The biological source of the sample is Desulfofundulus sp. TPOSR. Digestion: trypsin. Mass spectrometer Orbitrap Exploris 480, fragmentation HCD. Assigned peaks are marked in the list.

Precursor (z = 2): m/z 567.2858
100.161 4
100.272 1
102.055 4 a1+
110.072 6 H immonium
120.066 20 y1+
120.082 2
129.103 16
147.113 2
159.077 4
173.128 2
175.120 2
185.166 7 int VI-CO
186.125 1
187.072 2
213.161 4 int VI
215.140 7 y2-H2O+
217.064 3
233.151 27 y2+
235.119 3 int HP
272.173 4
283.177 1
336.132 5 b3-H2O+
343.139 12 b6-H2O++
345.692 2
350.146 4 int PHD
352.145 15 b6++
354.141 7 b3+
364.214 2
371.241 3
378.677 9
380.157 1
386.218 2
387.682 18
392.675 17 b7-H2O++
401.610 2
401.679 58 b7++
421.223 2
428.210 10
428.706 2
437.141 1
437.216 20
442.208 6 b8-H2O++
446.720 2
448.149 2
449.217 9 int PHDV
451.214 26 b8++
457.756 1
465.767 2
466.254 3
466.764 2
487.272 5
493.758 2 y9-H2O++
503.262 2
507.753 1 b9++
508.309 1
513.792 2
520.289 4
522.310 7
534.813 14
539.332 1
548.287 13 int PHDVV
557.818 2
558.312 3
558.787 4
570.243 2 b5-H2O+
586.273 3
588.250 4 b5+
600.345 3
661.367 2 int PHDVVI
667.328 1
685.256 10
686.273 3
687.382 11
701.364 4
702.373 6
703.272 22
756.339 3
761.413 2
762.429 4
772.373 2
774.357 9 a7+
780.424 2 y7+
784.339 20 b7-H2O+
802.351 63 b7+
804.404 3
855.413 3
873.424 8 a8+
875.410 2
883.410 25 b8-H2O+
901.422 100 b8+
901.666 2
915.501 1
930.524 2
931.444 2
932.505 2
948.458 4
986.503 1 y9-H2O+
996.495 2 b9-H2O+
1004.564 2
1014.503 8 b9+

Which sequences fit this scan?
ESHPHDVVIT (near certain)

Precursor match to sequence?
Calc. m/z 567.2829, error +5.1 ppm.

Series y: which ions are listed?
y1, y2 and y7.